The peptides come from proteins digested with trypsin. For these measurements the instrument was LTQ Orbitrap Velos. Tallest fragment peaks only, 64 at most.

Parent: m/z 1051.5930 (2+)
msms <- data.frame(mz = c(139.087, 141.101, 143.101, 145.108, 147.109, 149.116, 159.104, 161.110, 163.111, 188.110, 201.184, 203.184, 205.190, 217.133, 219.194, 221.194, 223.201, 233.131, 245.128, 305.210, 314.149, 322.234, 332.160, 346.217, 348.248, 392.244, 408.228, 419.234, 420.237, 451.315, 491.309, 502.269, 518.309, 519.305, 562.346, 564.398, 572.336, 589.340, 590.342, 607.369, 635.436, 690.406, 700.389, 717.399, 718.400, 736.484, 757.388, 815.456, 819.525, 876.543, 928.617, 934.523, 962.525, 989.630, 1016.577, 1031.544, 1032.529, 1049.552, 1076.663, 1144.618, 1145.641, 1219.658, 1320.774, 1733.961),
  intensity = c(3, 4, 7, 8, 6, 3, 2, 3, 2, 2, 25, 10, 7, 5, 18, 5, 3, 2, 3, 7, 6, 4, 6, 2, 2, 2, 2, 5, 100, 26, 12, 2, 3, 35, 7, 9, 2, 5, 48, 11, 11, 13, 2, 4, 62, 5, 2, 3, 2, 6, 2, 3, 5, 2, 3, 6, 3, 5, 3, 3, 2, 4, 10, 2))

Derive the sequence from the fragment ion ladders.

The precursor appears at m/z 1051.5930 with charge 2+; its neutral mass is 2101.171 Da.

y series, read from the C-terminus, starting from water plus a proton (19.018):
y1 451.315: +432.297 = K(+304.21)
y2 564.398: +113.083 = L/I
y3 635.436: +71.038 = A
y4 736.484: +101.048 = T
Gap between the last y ion and the whole peptide (MH+): 1365.69 = a gap that this step does not resolve

Stepping through the b ions from the N-terminus, beginning from a proton (1.007):
b1 420.237: +419.230 = D with the terminal +304.21
b2 519.305: +99.068 = V
b3 590.342: +71.037 = A
b4 718.400: +128.058 = Q
b5 815.456: +97.056 = P
b6 962.525: +147.069 = F
b7 1049.552: +87.027 = S
b9 1219.658: +170.106 = a gap (could be A + V, or G + L/I, in either order)

Joining the ladders at b 1219.658 and y 736.484: 147.04 = M(+15.99)

Putting the steps together: [iTRAQ8plex]-DVAQPFS(170.106 Da)M[Oxidation]TALK[iTRAQ8plex]. This is not a full sequence. Leu and Ile weigh the same, so both are written L.

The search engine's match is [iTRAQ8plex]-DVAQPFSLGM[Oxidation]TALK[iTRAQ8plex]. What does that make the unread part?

The gap of 170.106 is LG, calculated 170.106.
The whole peptide comes to 2101.170 Da, against 2101.171 measured.

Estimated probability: 99%
Annotated peaks:
451.315,y1 +K[iTRAQ8plex]
564.398,y2 +L
635.436,y3 +A
736.484,y4 +T
420.237,b1 +[iTRAQ8plex]-D
519.305,b2 +V
590.342,b3 +A
718.400,b4 +Q
815.456,b5 +P
962.525,b6 +F
1049.552,b7 +S
1219.658,b9 +LG
819.525,y5-CH4SO
876.543,y6-CH4SO
989.630,y7-CH4SO
518.309,y7-H2O++
1076.663,y8-CH4SO
1320.774,y10-CH4SO
572.336,b3-H2O
700.389,b4-H2O
1031.544,b7-H2O
1032.529,b7-NH3
1144.618,b8-H2O
392.244,a1
491.309,a2
562.346,a3
690.406,a4
934.523,a6
217.133,int. PF-CO
245.128,int. PF
314.149,int. PFS-H2O
332.160,int. PFS
305.210,intact tag